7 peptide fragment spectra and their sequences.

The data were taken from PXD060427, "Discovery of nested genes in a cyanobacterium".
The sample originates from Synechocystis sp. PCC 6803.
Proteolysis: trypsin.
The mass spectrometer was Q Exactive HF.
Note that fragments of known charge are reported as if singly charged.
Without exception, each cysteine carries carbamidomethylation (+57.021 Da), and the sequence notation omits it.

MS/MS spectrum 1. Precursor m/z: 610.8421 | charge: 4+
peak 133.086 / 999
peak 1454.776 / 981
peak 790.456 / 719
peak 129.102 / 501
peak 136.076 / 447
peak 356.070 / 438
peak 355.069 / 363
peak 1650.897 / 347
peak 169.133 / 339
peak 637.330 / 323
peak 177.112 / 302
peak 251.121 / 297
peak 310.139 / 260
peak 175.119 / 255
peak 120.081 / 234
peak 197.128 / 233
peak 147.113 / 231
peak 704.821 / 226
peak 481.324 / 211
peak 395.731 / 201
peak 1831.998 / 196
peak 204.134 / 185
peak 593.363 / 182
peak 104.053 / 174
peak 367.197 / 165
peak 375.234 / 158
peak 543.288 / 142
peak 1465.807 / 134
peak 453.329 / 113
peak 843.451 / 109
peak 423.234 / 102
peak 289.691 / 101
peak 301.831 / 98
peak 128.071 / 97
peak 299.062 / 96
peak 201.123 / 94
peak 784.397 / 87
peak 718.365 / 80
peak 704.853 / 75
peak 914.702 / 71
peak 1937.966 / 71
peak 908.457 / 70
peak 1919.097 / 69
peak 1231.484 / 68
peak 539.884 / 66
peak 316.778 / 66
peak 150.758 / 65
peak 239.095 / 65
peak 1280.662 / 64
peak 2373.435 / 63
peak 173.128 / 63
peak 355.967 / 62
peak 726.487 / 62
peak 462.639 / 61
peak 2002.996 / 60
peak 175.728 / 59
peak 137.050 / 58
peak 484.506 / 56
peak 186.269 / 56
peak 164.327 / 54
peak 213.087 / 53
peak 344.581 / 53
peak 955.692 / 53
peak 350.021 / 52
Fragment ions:
175.119 → y1 +R
1454.776 → y12
1650.897 → y14 +PV
481.324 → b4
289.691 → b5^2 +P
790.456 → b7 +PD
395.731 → b7^2
453.329 → a4
310.139 → internal PPD
104.053 → immonium M
136.076 → immonium Y
Peptide: KRPVPPDPVYNSTLLSMTIRR
P(correct): 0.90
Also possible: none found
Elemental formula: C108H182N32O30S
Share of listed intensity explained: 32%
From protein: Small ribosomal subunit protein uS7 (rpsG, P74229)
Residues the ladder does not order: K1-V4, P6-D7, P8-V9, Y10-R20

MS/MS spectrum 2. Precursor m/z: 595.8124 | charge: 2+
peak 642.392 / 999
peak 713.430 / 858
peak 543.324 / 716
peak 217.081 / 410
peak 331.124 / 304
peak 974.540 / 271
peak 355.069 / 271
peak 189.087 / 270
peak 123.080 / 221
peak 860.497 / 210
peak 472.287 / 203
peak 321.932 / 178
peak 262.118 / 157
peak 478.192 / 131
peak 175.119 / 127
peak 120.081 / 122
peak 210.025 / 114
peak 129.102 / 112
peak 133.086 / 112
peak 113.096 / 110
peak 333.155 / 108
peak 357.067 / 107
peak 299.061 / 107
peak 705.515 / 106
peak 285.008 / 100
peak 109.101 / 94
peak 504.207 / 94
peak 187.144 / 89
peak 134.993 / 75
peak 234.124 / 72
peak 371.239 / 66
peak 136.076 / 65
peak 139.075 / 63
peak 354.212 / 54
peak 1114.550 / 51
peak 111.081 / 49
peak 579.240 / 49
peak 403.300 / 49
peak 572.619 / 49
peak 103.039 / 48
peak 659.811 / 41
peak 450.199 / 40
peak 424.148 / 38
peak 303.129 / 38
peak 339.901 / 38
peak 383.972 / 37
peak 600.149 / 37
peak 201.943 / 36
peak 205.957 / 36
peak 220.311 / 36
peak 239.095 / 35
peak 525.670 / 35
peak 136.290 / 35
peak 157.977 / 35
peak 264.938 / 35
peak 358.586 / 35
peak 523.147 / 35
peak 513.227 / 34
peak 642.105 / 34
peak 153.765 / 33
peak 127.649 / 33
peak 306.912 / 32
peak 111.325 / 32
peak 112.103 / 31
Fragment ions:
175.119 → y1 +R
371.239 → y3 +PV
472.287 → y4 +T
543.324 → y5 +A
642.392 → y6 +V
713.430 → y7 +A
860.497 → y8 +F
974.540 → y9 +N
217.081 → b2 +SE
331.124 → b3 +N
478.192 → b4 +F
354.212 → y3-NH3
189.087 → a2
303.129 → a3
450.199 → a4
234.124 → internal NF-CO
262.118 → internal NF
333.155 → internal NFA
120.081 → immonium F
Peptide: SENFAVATPVR
P(correct): 0.99
Also possible: none found
Elemental formula: C52H83N15O17
Share of listed intensity explained: 63%
From protein: Biliverdin reductase (bvdR, P72782)
Residues the ladder does not order: S1-E2, P9-V10

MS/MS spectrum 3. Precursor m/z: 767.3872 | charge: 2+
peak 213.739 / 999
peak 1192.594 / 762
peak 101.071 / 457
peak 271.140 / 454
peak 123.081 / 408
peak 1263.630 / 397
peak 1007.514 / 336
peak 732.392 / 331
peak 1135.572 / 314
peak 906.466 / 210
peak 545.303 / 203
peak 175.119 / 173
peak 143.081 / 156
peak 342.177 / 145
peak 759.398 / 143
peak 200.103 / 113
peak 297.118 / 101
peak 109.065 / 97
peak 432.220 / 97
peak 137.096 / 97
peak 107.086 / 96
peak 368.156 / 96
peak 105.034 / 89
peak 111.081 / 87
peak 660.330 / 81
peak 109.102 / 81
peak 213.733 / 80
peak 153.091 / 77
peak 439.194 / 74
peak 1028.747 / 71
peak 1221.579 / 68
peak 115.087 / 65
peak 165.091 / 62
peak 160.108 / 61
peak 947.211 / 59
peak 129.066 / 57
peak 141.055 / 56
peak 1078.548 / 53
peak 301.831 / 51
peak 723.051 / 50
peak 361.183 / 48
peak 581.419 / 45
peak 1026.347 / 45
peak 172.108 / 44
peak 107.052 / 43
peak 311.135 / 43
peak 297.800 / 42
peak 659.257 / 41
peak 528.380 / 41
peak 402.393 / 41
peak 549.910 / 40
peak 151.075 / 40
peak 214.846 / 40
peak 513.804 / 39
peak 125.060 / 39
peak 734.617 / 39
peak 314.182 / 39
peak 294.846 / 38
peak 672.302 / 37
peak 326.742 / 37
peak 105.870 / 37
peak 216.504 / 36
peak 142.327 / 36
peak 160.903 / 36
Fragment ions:
175.119 → y1 +R
361.183 → y3 +AD
432.220 → y4 +A
545.303 → y5 +I
660.330 → y6 +D
759.398 → y7 +V
906.466 → y8 +F
1007.514 → y9 +T
1078.548 → y10 +A
1135.572 → y11 +G
1192.594 → y12 +G
1263.630 → y13 +A
143.081 → b2 +AA
271.140 → b3 +Q
342.177 → b4 +A
439.194 → b6-NH3
115.087 → a2
314.182 → a4
129.066 → internal AG
172.108 → internal AQ-CO
200.103 → internal AQ
101.071 → immonium Q
Peptide: AAQAGGATFVDIAADR
P(correct): 0.99
Also possible: none found
Elemental formula: C65H104N20O23
Share of listed intensity explained: 53%
From protein: Ycf23 protein (ycf23, P73066)
Residues the ladder does not order: A14-D15

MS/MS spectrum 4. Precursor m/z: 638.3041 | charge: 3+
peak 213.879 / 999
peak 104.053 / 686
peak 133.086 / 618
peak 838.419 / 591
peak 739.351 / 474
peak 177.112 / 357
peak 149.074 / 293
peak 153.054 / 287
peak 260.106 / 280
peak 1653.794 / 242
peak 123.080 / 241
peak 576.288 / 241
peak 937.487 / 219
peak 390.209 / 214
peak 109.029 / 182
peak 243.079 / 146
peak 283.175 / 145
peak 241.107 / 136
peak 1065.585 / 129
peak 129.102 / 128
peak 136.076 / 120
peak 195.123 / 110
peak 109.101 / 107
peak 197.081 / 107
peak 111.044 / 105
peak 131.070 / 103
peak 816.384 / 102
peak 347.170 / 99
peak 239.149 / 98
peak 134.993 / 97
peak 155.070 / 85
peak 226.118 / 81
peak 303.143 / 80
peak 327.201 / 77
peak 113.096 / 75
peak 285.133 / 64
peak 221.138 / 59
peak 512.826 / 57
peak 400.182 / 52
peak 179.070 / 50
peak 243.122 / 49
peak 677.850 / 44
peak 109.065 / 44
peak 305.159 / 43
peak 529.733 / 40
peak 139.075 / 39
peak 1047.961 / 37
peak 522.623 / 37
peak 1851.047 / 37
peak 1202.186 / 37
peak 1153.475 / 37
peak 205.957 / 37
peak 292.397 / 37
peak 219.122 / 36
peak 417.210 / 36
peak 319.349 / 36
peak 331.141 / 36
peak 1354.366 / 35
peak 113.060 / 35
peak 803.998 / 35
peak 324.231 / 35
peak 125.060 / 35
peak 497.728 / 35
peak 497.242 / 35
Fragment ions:
390.209 → y4
576.288 → y5 +W
739.351 → y6 +Y
838.419 → y7 +V
937.487 → y8 +V
1065.585 → y9 +K
1653.794 → y15
260.106 → b2 +MQ
331.141 → b3 +A
243.079 → b2-NH3
529.733 → b10-NH3^2
417.210 → internal SSNK
104.053 → immonium M
136.076 → immonium Y
Peptide: MQANDSSNKVVYWGTGR
P(correct): 0.99
Also possible: none found
Elemental formula: C81H125N25O27S
Share of listed intensity explained: 37%
From protein: Small ribosomal subunit protein uS9 (rpsI, P73293)
Residues the ladder does not order: M1-Q2, N4-N8, G14-R17

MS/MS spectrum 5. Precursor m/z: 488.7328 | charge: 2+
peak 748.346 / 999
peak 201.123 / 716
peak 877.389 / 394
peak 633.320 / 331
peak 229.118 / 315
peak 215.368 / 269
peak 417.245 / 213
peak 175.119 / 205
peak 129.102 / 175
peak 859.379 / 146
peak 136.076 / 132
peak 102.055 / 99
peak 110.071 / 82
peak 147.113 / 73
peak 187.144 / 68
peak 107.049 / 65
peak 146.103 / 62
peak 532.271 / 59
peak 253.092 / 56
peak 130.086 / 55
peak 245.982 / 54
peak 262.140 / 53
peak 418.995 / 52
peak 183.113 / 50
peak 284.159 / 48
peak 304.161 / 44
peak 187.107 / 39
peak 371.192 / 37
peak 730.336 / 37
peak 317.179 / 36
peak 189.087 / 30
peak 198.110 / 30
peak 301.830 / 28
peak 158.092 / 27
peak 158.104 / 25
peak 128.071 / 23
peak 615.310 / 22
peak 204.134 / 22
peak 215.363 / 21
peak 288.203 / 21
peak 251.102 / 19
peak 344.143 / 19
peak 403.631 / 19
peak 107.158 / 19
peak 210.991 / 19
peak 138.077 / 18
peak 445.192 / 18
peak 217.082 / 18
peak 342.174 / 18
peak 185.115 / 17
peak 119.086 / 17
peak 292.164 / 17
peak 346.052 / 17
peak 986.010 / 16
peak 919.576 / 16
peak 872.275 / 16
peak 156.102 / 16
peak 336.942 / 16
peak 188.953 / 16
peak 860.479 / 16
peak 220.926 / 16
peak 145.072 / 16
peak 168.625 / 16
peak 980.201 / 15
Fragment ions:
175.119 → y1 +R
304.161 → y2 +E
417.245 → y3 +L
532.271 → y4 +D
633.320 → y5 +T
748.346 → y6 +D
877.389 → y7 +E
229.118 → b2 +VE
344.143 → b3 +D
445.192 → b4 +T
158.092 → y1-NH3
615.310 → y5-H2O
730.336 → y6-H2O
859.379 → y7-H2O
201.123 → a2
189.087 → internal DT-CO
217.082 → internal DT
102.055 → immonium E
Peptide: VEDTDLER
P(correct): 0.99
Also possible: none found
Elemental formula: C39H65N11O18
Share of listed intensity explained: 66%
From protein: Glutamate--tRNA ligase (gltX, Q55778)
Residues the ladder does not order: none

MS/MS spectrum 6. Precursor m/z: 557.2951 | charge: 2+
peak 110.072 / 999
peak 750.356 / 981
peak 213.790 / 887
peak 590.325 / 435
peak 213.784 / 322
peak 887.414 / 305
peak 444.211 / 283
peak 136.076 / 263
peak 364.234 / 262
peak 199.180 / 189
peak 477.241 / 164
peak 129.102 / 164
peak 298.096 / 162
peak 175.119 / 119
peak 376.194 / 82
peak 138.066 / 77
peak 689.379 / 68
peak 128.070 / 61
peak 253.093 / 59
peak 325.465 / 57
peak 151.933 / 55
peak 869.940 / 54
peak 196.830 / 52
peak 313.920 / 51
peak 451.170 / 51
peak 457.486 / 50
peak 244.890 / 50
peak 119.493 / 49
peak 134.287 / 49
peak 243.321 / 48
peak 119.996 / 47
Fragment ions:
175.119 → y1 +R
376.194 → y4 +GGS
477.241 → y5 +T
590.325 → y6 +L
750.356 → y7 +C
887.414 → y8 +H
444.211 → y8^2
364.234 → b3 +LLH
199.180 → a2
298.096 → internal HC
110.072 → immonium H
Peptide: LLHCLTGGSR
P(correct): 0.99
Also possible: none found
Elemental formula: C46H80N16O14S
Share of listed intensity explained: 61%
From protein: Slr0650 protein (slr0650, Q55730)
Residues the ladder does not order: G7-S9

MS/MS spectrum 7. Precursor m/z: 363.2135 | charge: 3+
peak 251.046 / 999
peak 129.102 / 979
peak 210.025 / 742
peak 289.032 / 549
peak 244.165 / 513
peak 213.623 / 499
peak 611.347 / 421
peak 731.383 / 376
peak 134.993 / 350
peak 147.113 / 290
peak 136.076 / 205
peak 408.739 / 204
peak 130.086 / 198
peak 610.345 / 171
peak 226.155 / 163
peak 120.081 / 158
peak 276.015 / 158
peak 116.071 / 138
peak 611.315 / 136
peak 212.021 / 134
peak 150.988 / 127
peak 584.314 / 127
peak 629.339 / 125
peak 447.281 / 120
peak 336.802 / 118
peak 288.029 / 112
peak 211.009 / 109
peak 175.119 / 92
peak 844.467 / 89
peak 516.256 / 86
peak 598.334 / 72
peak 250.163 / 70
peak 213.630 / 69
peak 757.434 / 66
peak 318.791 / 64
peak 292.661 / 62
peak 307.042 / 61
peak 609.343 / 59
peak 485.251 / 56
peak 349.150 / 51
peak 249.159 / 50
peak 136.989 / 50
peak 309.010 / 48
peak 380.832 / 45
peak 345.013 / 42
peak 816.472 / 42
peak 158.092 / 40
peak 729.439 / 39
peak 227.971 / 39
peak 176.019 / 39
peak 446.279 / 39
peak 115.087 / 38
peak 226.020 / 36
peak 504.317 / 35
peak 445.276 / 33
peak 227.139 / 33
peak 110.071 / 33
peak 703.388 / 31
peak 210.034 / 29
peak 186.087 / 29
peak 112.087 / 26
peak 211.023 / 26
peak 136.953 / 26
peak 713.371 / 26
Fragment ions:
147.113 → y1 +K
244.165 → y2 +P
504.317 → y4 +FI
584.314 → b5
292.661 → b5^2
731.383 → b6 +F
844.467 → b7 +I
129.102 → y1-H2O
130.086 → y1-NH3
226.155 → y2-H2O
227.139 → y2-NH3
713.371 → b6-H2O
703.388 → a6
816.472 → a7
112.087 → immonium R-NH3
120.081 → immonium F
Peptide: SKRPDFIPK
P(correct): 0.99
Also possible: none found
Elemental formula: C50H82N14O13
Share of listed intensity explained: 32%
From protein: Ssl2148 protein (ssl2148, P74239)
Residues the ladder does not order: S1-D5